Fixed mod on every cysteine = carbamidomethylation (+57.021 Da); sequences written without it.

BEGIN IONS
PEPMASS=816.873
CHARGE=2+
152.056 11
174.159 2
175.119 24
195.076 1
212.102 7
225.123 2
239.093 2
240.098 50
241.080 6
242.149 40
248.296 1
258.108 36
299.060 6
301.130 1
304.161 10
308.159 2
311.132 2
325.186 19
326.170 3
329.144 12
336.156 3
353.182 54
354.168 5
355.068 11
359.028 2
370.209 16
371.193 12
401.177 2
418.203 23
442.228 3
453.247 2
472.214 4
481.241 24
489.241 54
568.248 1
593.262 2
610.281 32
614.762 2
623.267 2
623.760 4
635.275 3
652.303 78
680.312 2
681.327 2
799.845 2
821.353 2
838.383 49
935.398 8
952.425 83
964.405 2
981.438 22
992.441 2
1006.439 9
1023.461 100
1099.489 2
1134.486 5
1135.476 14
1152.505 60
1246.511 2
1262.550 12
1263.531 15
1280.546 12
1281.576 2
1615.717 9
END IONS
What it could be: {"[Gln->pyro-Glu]-QQLQEANWYANER": "firm"}
Modified residues: cyclisation to pyroglutamate on the N-terminus | Molecular formula: C71H101N21O24 | Theoretical neutral mass: 1631.7328 Da | Bonds covered: 11 of 12
Interpreted peaks: y8 (1023.461); y7 (952.425); y5 (652.303); y9 (1152.505); y4 (489.241); b3 (353.182); b2 (240.098); y6 (838.383); int(QL) (242.149); int(QE) (258.108); b5 (610.281); y1 (175.119); b4 (481.241); y3 (418.203); b8 (981.438); a3 (325.186); int(QLQ) (370.209); y10-NH3 (1263.531); y9-NH3 (1135.476); y10-H2O (1262.550); int(QEA) (329.144); int(LQE) (371.193); y2 (304.161); y8-NH3 (1006.439); y7-NH3 (935.398); a2 (212.102); y9-H2O (1134.486); y4-NH3 (472.214); b3-NH3 (336.156); int(LQEA) (442.228); y5-NH3 (635.275); y3-NH3 (401.177); a4 (453.247); int(QEA-H2O) (311.132); y6-NH3 (821.353); int(NW) (301.130); y9-NH3^2+ (568.248)

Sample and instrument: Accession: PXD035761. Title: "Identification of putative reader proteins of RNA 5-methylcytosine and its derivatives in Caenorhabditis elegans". The sample material stems from Caenorhabditis elegans. RNA pulldown study to find proteins that read 5-methylcytosine (m5C) and its oxidised derivatives (hm5C, hm5Cm, f5C) in C. elegans. Biotinylated RNA baits carrying modified cytosines in single-strand, double-strand and loop contexts were incubated with whole-worm lysates from gravid adults, with beads-only and unmodified-C baits as controls, in biological triplicate. The proteins were cleaved with trypsin. Data acquired on Q Exactive. Charge deconvolution was applied to those fragments whose charge was readable.